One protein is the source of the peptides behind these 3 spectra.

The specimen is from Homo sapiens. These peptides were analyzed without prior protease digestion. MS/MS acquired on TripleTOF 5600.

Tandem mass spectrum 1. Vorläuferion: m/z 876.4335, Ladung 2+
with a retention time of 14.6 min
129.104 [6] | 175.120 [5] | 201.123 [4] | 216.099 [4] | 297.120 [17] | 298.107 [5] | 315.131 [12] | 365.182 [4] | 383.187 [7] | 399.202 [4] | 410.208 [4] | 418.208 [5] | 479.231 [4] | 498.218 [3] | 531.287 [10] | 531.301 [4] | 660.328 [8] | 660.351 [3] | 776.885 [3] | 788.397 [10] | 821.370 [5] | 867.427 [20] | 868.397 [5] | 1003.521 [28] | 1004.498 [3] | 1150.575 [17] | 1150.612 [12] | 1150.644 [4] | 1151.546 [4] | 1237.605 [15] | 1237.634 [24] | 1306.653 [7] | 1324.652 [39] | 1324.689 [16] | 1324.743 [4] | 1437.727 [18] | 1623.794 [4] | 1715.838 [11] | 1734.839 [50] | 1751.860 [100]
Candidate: QADLSSFKSQELNER
Confidence: confident
Explained peaks:
129.104 [6] = unassigned | 175.120 [5] = y1 | 201.123 [4] = int. LS | 216.099 [4] = int. SQ | 297.120 [17] = b3-H2O | 298.107 [5] = b3-NH3 | 315.131 [12] = b3 | 365.182 [4] = unassigned | 383.187 [7] = unassigned | 399.202 [4] = unassigned | 410.208 [4] = b4-H2O | 418.208 [5] = y3 | 479.231 [4] = unassigned | 498.218 [3] = b5-NH3 | 531.287 [10] = y4 | 531.301 [4] = unassigned | 660.328 [8] = y5 | 660.351 [3] = unassigned | 776.885 [3] = y13 2+ | 788.397 [10] = y6 | 821.370 [5] = unassigned | 867.427 [20] = precursor-H2O 2+ | 868.397 [5] = unassigned | 1003.521 [28] = y8 | 1004.498 [3] = unassigned | 1150.575 [17] = y9 | 1150.612 [12] = unassigned | 1150.644 [4] = unassigned | 1151.546 [4] = unassigned | 1237.605 [15] = y10 | 1237.634 [24] = unassigned | 1306.653 [7] = y11-H2O | 1324.652 [39] = y11 | 1324.689 [16] = unassigned | 1324.743 [4] = unassigned | 1437.727 [18] = y12 | 1623.794 [4] = y14 | 1715.838 [11] = unassigned | 1734.839 [50] = unassigned | 1751.860 [100] = precursor

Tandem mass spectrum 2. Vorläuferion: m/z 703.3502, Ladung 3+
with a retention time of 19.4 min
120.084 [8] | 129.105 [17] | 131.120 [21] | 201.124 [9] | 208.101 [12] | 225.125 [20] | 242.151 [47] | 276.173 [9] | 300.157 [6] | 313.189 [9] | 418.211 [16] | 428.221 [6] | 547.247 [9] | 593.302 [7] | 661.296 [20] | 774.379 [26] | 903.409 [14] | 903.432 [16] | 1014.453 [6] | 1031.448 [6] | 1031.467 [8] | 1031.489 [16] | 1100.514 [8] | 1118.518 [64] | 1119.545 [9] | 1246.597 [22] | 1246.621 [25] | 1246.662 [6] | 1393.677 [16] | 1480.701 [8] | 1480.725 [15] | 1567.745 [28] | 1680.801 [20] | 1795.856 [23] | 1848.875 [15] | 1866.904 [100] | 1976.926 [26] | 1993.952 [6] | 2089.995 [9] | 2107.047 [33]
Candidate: LQADLSSFKSQELNERNE
Confidence: confident
Explained peaks:
120.084 [8] = F immonium | 129.105 [17] = unassigned | 131.120 [21] = unassigned | 201.124 [9] = int. LS | 208.101 [12] = unassigned | 225.125 [20] = b2-NH3 | 242.151 [47] = b2 | 276.173 [9] = int. FK | 300.157 [6] = int. ADL | 313.189 [9] = b3 | 418.211 [16] = y3 | 428.221 [6] = b4 | 547.247 [9] = y4 | 593.302 [7] = unassigned | 661.296 [20] = y5 | 774.379 [26] = y6 | 903.409 [14] = y7 | 903.432 [16] = unassigned | 1014.453 [6] = y8-NH3 | 1031.448 [6] = unassigned | 1031.467 [8] = y8 | 1031.489 [16] = unassigned | 1100.514 [8] = y9-H2O | 1118.518 [64] = y9 | 1119.545 [9] = unassigned | 1246.597 [22] = y10 | 1246.621 [25] = unassigned | 1246.662 [6] = unassigned | 1393.677 [16] = y11 | 1480.701 [8] = y12 | 1480.725 [15] = unassigned | 1567.745 [28] = y13 | 1680.801 [20] = y14 | 1795.856 [23] = y15 | 1848.875 [15] = y16-H2O | 1866.904 [100] = y16 | 1976.926 [26] = y17-H2O | 1993.952 [6] = unassigned | 2089.995 [9] = unassigned | 2107.047 [33] = unassigned

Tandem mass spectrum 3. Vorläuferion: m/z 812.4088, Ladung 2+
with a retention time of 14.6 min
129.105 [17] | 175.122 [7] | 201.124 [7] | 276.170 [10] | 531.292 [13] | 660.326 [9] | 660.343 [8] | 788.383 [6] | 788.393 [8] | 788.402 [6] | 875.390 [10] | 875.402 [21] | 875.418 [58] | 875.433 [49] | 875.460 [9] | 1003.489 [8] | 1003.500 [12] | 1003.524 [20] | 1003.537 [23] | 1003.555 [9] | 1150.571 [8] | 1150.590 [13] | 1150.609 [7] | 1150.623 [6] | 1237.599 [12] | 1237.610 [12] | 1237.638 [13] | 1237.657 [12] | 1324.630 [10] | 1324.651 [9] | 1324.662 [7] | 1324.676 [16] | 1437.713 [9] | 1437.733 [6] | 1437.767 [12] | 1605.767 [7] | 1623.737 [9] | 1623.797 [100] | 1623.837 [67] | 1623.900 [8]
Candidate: ADLSSFKSQELNER
Confidence: confident
Explained peaks:
129.105 [17] = unassigned | 175.122 [7] = y1 | 201.124 [7] = unassigned | 276.170 [10] = unassigned | 531.292 [13] = y4 | 660.326 [9] = y5 | 660.343 [8] = unassigned | 788.383 [6] = unassigned | 788.393 [8] = y6 | 788.402 [6] = unassigned | 875.390 [10] = unassigned | 875.402 [21] = unassigned | 875.418 [58] = y7 | 875.433 [49] = unassigned | 875.460 [9] = unassigned | 1003.489 [8] = unassigned | 1003.500 [12] = unassigned | 1003.524 [20] = y8 | 1003.537 [23] = unassigned | 1003.555 [9] = unassigned | 1150.571 [8] = unassigned | 1150.590 [13] = y9 | 1150.609 [7] = unassigned | 1150.623 [6] = unassigned | 1237.599 [12] = unassigned | 1237.610 [12] = y10 | 1237.638 [13] = unassigned | 1237.657 [12] = unassigned | 1324.630 [10] = unassigned | 1324.651 [9] = y11 | 1324.662 [7] = unassigned | 1324.676 [16] = unassigned | 1437.713 [9] = unassigned | 1437.733 [6] = y12 | 1437.767 [12] = unassigned | 1605.767 [7] = unassigned | 1623.737 [9] = unassigned | 1623.797 [100] = precursor | 1623.837 [67] = unassigned | 1623.900 [8] = unassigned

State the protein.
Low affinity immunoglobulin epsilon Fc receptor (FCER2, P06734).

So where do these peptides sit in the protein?
LQADLSSFKSQELNERNE (116-133), QADLSSFKSQELNER (117-131), ADLSSFKSQELNER (118-131).

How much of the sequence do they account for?
18/321 residues (6%).